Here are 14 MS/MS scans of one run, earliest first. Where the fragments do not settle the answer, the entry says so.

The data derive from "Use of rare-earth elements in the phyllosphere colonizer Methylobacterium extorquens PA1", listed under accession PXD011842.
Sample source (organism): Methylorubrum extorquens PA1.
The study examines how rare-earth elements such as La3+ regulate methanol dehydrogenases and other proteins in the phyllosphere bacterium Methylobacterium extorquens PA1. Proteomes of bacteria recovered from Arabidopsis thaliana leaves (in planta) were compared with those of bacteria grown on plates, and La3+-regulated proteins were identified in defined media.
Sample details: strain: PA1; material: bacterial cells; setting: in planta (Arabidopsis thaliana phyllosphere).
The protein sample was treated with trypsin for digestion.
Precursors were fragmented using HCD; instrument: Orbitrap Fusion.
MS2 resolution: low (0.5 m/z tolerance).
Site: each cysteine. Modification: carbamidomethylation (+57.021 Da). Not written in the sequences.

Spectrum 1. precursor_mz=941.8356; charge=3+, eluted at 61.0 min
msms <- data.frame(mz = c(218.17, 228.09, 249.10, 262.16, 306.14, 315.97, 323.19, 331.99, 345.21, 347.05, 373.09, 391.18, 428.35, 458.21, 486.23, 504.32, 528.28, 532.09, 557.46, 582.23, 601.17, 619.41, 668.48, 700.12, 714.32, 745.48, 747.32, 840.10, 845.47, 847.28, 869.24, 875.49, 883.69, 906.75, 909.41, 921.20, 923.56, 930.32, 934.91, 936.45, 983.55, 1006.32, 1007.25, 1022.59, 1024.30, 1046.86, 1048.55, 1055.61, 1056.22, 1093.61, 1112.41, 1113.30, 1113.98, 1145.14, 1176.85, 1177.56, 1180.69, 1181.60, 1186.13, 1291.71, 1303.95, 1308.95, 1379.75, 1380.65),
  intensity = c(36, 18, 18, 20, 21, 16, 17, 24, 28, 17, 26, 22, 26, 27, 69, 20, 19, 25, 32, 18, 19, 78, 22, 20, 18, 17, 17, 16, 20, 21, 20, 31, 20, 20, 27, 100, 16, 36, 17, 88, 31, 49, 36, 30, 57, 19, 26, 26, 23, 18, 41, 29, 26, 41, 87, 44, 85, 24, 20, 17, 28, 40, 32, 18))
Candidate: VGESVEIVGIRPTTTTTVTGVEM[Oxidation]FRK
Probability correct: 90%
Order taken from the database: V1-S4, G9-E22, M23-K26
What each peak is: {"1006.32": "y18²⁺", "1055.61": "y19²⁺", "1112.41": "y20²⁺", "1176.85": "y21²⁺", "373.09": "b4", "601.17": "b6", "714.32": "b7", "1113.98": "b22²⁺", "345.21": "a4", "921.20": "y16²⁺ or b18²⁺", "983.55": "y8 or b10"}

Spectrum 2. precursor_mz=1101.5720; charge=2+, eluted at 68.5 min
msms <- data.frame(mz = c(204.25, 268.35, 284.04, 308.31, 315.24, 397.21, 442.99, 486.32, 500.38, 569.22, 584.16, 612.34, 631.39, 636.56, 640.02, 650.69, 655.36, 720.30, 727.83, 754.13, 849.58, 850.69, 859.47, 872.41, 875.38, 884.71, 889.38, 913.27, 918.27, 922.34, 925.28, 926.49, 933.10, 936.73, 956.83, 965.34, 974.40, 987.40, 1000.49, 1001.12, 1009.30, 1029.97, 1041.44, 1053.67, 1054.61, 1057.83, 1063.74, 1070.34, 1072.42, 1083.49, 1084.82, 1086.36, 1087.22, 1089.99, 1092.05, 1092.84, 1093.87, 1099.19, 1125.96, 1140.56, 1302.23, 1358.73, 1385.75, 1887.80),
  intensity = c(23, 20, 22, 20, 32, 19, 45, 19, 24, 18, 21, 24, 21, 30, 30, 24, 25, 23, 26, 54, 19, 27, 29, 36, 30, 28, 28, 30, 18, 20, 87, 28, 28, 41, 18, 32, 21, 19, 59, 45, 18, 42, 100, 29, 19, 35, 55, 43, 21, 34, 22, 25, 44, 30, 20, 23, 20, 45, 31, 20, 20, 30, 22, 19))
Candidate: TTPSIVAFTDDGERLVGQPAK
Probability correct: 90%
Protein's organism: Methylorubrum extorquens | Order taken from the database: P3-F8, D10-G17, P19-K21
What each peak is: {"315.24": "y3", "442.99": "y4", "1385.75": "y13", "1000.49": "y19²⁺", "918.27": "b9", "1887.80": "b18", "500.38": "y5 or b5", "1092.84": "precursor-H2O²⁺"}

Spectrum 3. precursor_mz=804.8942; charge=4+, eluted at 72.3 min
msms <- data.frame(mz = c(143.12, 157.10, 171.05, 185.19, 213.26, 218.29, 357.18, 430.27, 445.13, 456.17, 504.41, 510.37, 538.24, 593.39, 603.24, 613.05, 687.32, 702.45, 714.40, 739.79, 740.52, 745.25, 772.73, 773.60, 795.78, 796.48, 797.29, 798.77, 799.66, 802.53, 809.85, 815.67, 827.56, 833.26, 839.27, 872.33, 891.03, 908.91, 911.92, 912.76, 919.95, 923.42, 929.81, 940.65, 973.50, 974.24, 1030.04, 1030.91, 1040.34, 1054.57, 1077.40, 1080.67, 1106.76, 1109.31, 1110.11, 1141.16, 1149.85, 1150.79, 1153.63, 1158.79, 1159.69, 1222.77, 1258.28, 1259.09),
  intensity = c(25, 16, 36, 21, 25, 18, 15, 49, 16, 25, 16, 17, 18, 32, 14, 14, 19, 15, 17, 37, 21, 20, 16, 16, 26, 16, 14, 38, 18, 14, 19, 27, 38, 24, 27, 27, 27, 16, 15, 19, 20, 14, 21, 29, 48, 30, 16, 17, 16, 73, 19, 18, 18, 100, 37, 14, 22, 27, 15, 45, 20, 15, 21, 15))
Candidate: VASSEEVAQVGTISANGDKEIGEMIAHAM[Oxidation]QK
Probability correct: 45%
Close rivals: VASSEEVAQVGTISANGDKEIGEM[Oxidation]IAHAMQK (confidence 45%)
These differ only in where the modification sits.
What each peak is, assuming the first: {"929.81": "y17²⁺", "973.50": "y18²⁺", "1030.04": "y19²⁺", "1080.67": "y20²⁺", "1109.31": "y21²⁺", "739.79": "y21³⁺", "1158.79": "y22²⁺", "1222.77": "y23²⁺", "815.67": "y23³⁺", "1258.28": "y24²⁺", "839.27": "y24³⁺", "872.33": "y25³⁺", "171.05": "b2", "603.24": "b6", "702.45": "b7", "796.48": "y7-H2O", "456.17": "b5-H2O", "143.12": "a2", "687.32": "y19³⁺ or y12²⁺", "772.73": "b16²⁺ or y22³⁺"}

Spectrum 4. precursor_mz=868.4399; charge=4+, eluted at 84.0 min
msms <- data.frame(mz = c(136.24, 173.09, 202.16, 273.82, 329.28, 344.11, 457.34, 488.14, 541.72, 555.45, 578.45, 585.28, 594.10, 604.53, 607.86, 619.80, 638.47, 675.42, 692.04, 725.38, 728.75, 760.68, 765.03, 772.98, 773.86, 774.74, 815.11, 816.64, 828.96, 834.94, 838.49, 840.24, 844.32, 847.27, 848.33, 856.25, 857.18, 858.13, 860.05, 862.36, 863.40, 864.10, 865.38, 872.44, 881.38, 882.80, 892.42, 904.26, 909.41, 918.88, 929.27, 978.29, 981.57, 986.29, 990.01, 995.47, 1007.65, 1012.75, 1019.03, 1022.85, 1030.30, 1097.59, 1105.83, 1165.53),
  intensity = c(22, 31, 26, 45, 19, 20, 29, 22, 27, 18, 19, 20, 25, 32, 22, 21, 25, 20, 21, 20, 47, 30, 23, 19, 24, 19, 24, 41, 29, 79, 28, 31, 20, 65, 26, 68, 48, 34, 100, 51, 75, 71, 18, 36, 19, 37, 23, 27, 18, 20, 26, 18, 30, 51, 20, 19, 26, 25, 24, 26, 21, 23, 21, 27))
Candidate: SDADQEASGVLIGSGIGGIGTIYDASVTLHEKGPR
Probability correct: 90%
Order taken from the database: S1-I16, G20-E31, G33-R35
What each peak is: {"329.28": "y3", "457.34": "y4", "872.44": "y16²⁺", "929.27": "y17²⁺", "619.80": "y17³⁺", "986.29": "y19²⁺", "1165.53": "b25-H2O²⁺", "844.32": "b9-NH3 or y15²⁺", "864.10": "precursor-H2O⁴⁺", "136.24": "immonium Y"}

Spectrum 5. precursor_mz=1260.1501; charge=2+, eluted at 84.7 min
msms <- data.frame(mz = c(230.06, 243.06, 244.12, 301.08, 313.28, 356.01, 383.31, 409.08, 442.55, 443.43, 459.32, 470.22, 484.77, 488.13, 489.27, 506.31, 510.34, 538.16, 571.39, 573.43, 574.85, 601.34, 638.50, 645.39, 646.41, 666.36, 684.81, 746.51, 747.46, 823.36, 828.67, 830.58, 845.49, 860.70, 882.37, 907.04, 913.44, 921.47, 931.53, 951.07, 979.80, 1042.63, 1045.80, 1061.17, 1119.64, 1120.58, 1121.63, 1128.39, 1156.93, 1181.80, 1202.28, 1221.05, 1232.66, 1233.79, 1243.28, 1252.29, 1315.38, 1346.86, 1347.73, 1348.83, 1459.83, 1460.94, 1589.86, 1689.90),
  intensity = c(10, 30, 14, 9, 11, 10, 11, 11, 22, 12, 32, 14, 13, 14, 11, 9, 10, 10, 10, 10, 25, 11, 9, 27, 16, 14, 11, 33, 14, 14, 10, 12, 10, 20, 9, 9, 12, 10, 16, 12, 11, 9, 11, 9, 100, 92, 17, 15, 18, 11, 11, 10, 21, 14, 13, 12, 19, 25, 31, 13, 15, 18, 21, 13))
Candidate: IELSSATQTEINLPYITADASGPK
Probability correct: 99%
Protein's organism: Methylorubrum extorquens | Order taken from the database: I1-E2, L3-A6, T7-Q8, P14-I16, A18-D19, A20-K24
What each peak is: {"459.32": "y5", "645.39": "y7", "746.51": "y8", "1119.64": "y11", "1232.66": "y12", "1346.86": "y13", "1459.83": "y14", "1689.90": "y16", "845.49": "y16²⁺", "243.06": "b2", "601.34": "b6", "830.58": "b8", "931.53": "b9", "913.44": "b9-H2O", "1042.63": "b10-H2O", "573.43": "a6", "747.46": "y8 M+1", "1233.79": "y12 M+1"}

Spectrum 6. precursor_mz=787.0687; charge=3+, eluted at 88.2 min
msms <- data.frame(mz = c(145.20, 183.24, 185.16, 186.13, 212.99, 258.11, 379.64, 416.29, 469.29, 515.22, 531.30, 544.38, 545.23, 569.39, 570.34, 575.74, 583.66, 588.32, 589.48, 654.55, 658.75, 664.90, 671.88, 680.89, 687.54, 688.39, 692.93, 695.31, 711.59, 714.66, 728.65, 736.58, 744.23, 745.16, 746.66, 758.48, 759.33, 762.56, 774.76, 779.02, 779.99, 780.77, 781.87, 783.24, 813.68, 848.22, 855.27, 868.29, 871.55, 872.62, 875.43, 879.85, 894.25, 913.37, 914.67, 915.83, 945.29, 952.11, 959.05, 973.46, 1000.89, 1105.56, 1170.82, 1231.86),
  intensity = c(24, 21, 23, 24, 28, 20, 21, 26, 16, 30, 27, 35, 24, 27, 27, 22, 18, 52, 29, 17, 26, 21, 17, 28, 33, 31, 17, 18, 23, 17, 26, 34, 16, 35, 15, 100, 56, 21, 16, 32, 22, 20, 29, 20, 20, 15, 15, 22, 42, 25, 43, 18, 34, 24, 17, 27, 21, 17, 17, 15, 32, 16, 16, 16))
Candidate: NFGQEAEVTEVGQVLAVGDGIAR
Probability correct: 90%
Protein's organism: Methylorubrum extorquens | Order taken from the database: N1-V8, T9-E10, V11-Q13, I21-R23
What each peak is: {"416.29": "y4", "531.30": "y5", "588.32": "y6", "687.54": "y7", "758.48": "y8", "871.55": "y9", "875.43": "b8", "1105.56": "b10", "695.31": "b13²⁺", "745.16": "b14²⁺", "1000.89": "b20²⁺", "569.39": "y12-H2O²⁺", "759.33": "y8 M+1", "872.62": "y9 M+1"}

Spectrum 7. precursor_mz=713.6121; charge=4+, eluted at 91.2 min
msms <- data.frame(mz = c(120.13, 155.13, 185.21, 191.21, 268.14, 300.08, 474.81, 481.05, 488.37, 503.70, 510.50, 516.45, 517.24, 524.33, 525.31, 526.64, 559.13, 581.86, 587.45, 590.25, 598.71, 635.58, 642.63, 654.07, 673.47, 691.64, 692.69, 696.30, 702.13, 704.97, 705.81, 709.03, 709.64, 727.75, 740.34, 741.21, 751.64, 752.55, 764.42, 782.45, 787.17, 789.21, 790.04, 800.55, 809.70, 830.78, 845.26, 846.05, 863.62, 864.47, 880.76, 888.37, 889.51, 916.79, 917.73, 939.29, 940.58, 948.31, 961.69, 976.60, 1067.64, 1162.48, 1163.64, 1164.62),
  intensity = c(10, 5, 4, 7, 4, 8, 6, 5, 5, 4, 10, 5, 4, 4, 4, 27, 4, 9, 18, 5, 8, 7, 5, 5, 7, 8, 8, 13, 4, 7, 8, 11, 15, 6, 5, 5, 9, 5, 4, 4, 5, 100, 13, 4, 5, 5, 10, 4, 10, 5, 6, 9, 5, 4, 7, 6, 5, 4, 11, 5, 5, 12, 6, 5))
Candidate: SDEREFVLADIPGLIEGAHEGVGLGDR
Probability correct: 99%
Protein's organism: Methylorubrum extorquens | Order taken from the database: S1-F6, A9-D10, P12-E16, G17-E20, G21-R27
What each peak is: {"673.47": "y7", "1067.64": "y11", "789.21": "y16²⁺", "526.64": "y16³⁺", "764.42": "b6", "863.62": "b7", "976.60": "b8", "1162.48": "b10", "581.86": "b10²⁺", "845.26": "y17²⁺ or b7-H2O", "709.03": "precursor-H2O⁴⁺", "120.13": "immonium F", "864.47": "b7 M+1", "1163.64": "b10 M+1"}

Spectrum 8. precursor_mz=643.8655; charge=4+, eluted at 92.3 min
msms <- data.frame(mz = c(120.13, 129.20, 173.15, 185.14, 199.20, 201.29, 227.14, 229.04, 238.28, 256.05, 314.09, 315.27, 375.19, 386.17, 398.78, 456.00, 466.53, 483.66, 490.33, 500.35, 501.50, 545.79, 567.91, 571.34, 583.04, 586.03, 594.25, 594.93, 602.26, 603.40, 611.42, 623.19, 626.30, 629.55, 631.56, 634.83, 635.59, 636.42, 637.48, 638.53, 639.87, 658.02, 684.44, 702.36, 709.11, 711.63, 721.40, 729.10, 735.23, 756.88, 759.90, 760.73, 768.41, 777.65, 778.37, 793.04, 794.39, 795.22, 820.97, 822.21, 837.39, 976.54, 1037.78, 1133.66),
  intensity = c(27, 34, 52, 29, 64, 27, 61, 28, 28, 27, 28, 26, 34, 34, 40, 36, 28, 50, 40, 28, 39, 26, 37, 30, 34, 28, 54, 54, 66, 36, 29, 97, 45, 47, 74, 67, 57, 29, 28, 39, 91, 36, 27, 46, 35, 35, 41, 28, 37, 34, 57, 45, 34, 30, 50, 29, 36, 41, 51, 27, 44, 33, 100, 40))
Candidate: LSGKLPEGTTATDLVLTVTQMLRK
Probability correct: 90%
Order taken from the database: L1-S2, G3-K4, P6-T10, D13-V15, T17-K24
What each peak is: {"976.54": "y8", "545.79": "y9²⁺", "709.11": "y12²⁺", "759.90": "y13²⁺", "795.22": "y14²⁺", "1037.78": "y19²⁺", "201.29": "b2", "386.17": "b4", "129.20": "y1-H2O", "173.15": "a2"}

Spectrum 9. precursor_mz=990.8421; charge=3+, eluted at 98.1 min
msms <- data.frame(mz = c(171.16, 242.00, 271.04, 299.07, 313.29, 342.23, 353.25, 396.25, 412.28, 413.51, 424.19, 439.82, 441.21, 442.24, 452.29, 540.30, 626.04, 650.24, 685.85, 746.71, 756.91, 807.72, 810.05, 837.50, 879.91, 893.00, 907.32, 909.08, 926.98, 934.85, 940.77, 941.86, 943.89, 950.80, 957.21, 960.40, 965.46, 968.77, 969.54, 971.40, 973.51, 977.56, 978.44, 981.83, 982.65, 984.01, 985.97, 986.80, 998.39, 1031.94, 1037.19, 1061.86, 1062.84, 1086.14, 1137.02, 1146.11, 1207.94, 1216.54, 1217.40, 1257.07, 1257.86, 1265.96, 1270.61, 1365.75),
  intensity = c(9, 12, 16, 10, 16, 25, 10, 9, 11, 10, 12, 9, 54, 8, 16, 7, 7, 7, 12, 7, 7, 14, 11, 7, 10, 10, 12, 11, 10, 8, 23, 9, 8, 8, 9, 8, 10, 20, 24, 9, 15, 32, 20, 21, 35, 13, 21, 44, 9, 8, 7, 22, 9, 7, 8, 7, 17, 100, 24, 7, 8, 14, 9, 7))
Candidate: VAAQAVPVIGALGGAAVNAAFMDHFQSMAR
Probability correct: 60%
What each peak is: {"940.77": "y18²⁺", "1061.86": "y21²⁺", "1216.54": "y24²⁺", "1265.96": "y25²⁺", "171.16": "b2", "242.00": "b3", "441.21": "b5", "540.30": "b6", "977.56": "b11", "353.25": "b4-NH3", "424.19": "b5-NH3", "342.23": "a4", "442.24": "b5 M+1", "978.44": "b11 M+1"}

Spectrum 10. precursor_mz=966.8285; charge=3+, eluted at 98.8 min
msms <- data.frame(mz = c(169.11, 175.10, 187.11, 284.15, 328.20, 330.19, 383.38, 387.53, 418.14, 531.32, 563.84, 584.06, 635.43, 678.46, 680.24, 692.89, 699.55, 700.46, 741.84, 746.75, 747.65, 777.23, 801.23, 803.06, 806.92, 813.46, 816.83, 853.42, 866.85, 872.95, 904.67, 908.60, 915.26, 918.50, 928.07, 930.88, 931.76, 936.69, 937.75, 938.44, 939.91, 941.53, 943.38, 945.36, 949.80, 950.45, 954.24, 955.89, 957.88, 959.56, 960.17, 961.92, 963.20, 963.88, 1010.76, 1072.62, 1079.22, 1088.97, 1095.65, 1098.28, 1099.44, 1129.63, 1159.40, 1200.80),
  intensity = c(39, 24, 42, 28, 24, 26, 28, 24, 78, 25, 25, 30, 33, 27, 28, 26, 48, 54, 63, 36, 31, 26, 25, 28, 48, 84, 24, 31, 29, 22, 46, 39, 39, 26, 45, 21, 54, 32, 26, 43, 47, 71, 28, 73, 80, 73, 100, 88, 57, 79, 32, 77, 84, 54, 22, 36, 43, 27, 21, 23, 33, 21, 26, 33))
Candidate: TLDIGGDKILPYMPALEEENPALGWR
Probability correct: 90%
Protein's organism: Methylorubrum extorquens | Order taken from the database: T1-D3, I4-Y12, A15-E19, P21-A22, G24-W25
What each peak is: {"175.10": "y1", "418.14": "y3", "531.32": "y4", "699.55": "y6", "813.46": "y7", "692.89": "y12²⁺", "741.84": "y13²⁺", "806.92": "y14²⁺", "330.19": "b3", "187.11": "a2", "1095.65": "a11"}

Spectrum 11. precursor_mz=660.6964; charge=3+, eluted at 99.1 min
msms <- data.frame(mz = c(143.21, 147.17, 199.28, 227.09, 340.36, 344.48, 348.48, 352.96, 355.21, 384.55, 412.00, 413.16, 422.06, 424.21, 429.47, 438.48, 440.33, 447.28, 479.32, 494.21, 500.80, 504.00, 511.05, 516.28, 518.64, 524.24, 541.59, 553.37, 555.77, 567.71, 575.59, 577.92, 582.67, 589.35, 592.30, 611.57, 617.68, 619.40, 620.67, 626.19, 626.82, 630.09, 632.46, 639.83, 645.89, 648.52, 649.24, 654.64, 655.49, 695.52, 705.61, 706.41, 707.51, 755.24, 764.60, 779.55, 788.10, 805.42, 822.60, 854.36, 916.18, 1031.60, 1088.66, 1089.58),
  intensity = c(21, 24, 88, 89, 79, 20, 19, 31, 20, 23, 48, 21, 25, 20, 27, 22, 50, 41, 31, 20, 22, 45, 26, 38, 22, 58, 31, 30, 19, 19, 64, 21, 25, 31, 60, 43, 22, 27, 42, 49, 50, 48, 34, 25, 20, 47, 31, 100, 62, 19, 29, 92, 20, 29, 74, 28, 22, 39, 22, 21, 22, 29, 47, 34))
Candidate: LLLLPGDGIGPEVMAEVEK
Probability correct: 99%
Protein's organism: Methylorubrum extorquens | Order taken from the database: P5-D7, A15-E18
What each peak is: {"147.17": "y1", "575.59": "y5", "706.41": "y6", "805.42": "y7", "1031.60": "y9", "516.28": "y9²⁺", "1088.66": "y10", "630.09": "y12²⁺", "764.60": "y15²⁺", "227.09": "b2", "340.36": "b3", "779.55": "b8", "524.24": "b11²⁺", "199.28": "a2", "707.51": "y6 M+1", "1089.58": "y10 M+1"}

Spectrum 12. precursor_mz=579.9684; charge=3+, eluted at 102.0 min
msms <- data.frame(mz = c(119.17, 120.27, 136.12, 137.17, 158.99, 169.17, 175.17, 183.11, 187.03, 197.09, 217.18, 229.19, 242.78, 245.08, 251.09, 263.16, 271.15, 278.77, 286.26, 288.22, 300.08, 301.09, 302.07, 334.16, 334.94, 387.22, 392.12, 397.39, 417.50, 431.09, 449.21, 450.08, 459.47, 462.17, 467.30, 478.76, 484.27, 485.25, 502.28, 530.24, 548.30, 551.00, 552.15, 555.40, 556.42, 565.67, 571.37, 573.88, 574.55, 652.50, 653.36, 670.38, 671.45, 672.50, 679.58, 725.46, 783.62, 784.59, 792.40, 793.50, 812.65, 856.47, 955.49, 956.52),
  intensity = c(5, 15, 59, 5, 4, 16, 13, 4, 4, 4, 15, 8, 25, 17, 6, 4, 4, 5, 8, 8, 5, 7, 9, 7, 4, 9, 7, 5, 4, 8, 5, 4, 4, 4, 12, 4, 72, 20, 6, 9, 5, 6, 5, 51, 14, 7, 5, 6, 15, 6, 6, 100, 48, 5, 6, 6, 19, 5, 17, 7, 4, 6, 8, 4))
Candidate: LMVDAFDYLDAPVLR
Probability correct: 99%
Order taken from the database: L1-M2, V3-A5, F6-D7
What each peak is: {"175.17": "y1", "288.22": "y2", "387.22": "y3", "484.27": "y4", "242.78": "y4²⁺", "555.40": "y5", "670.38": "y6", "783.62": "y7", "245.08": "b2", "530.24": "b5", "792.40": "b7", "955.49": "b8", "271.15": "y2-NH3", "467.30": "y4-NH3", "217.18": "a2", "502.28": "a5", "120.27": "immonium F", "136.12": "immonium Y", "485.25": "y4 M+1", "556.42": "y5 M+1", "671.45": "y6 M+1", "784.59": "y7 M+1", "793.50": "b7 M+1", "956.52": "b8 M+1"}

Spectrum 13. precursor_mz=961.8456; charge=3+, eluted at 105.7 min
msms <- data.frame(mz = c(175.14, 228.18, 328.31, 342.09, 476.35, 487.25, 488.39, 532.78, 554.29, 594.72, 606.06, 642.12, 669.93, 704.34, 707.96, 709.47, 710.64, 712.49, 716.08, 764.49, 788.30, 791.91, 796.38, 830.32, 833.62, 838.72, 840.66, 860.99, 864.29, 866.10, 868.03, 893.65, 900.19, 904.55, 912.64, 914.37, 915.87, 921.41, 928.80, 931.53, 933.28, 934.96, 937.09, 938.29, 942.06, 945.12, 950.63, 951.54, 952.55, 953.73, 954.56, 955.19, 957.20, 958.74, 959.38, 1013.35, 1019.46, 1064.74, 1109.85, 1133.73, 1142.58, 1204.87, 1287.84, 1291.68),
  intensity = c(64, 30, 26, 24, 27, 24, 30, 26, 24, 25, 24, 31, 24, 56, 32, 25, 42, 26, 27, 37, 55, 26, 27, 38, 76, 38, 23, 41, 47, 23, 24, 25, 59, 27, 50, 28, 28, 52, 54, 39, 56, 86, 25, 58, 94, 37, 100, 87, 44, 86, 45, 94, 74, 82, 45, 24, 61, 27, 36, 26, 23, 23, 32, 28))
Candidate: AILKDSPILLLDEATSALDAESEEAIR
Probability correct: 90%
Order taken from the database: I2-L9, L11-D12, E13-L18, A20-E21, S22-E23, E24-I26
What each peak is: {"175.14": "y1", "488.39": "y4", "704.34": "y6", "904.55": "y8", "1019.46": "y9", "796.38": "y15²⁺", "938.29": "y26³⁺", "476.35": "b9²⁺", "1064.74": "b10", "532.78": "b10²⁺", "933.28": "b18²⁺"}

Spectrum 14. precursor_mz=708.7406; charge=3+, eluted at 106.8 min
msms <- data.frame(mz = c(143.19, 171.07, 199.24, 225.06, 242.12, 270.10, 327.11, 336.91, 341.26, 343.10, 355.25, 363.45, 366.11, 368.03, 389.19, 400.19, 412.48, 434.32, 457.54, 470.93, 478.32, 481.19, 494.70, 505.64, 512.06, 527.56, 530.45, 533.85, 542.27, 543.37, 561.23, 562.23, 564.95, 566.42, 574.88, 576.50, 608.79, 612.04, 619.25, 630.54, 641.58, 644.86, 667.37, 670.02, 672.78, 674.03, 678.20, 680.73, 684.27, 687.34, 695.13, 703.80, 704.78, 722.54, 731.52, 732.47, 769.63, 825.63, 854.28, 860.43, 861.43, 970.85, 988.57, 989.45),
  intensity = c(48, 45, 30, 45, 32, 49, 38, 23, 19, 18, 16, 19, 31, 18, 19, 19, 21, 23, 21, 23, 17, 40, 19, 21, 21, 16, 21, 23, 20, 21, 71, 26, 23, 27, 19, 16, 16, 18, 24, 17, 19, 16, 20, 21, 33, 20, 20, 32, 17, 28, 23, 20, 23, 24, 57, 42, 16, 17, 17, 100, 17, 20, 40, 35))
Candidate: GIVAASAAIGVLLQEGIGDTIR
Probability correct: 99%
Protein's organism: Methylorubrum extorquens | Order taken from the database: G1-I2, A5-L13, G16-I17, G18-D19, T20-R22
What each peak is: {"389.19": "y3", "561.23": "y5", "731.52": "y7", "860.43": "y8", "988.57": "y9", "494.70": "y9²⁺", "171.07": "b2", "270.10": "b3", "341.26": "b4", "143.19": "a2", "242.12": "a3", "562.23": "y5 M+1", "861.43": "y8 M+1"}